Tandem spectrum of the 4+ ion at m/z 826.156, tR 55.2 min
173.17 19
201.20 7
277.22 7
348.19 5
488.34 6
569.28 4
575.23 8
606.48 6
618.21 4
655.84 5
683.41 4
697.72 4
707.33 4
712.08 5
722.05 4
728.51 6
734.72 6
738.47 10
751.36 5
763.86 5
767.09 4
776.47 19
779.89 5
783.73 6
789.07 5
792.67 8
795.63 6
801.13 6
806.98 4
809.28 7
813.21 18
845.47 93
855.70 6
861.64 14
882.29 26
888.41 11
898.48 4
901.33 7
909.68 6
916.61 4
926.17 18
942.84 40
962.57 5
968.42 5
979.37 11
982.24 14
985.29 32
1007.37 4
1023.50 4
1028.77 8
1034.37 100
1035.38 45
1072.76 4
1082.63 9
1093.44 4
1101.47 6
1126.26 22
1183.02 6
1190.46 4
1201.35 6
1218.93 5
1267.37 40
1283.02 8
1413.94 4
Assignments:
m/z 488.34: y4
m/z 575.23: y5 +S
m/z 738.47: y6 +Y
m/z 901.33: y7 +Y
m/z 1101.47: y9 +SL
m/z 861.64: y14^2
m/z 926.17: y15^2 +E
m/z 982.24: y16^2 +L
m/z 1082.63: y18^2 +SI
m/z 1126.26: y19^2 +S
m/z 1190.46: y20^2 +K
m/z 1218.93: y21^2 +G
m/z 813.21: y21^3
m/z 1267.37: y22^2 +P
m/z 845.47: y22^3
m/z 888.41: y23^3 +E
m/z 942.84: y24^3 +Y
m/z 201.20: b2 +SI
m/z 348.19: b3 +F
m/z 1201.35: b21^2
m/z 1283.02: b22^2 +Y
m/z 882.29: y23-H2O^3
m/z 173.17: a2
m/z 1034.37: b9-NH3 or y26^3
Ranked matches:
1. SIFEYEPGKSSILEHERPTSLYYSPTDR | 0.99
Elemental formula: C148H221N37O49; Backbone bonds with an ion: 17 of 27; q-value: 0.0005; Protein: Sorbin and SH3 domain-containing protein 2 isoform X3 (SORBS2, A0ABM5GIN2); Species: Pogona vitticeps; Neutral mass: 3300.595 Da

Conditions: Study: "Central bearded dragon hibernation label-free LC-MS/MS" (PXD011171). Species of origin: Pogona vitticeps. Cleavage enzyme: trypsin. These spectra were measured on Orbitrap Fusion Lumos. MS2 resolution: low (0.5 m/z tolerance).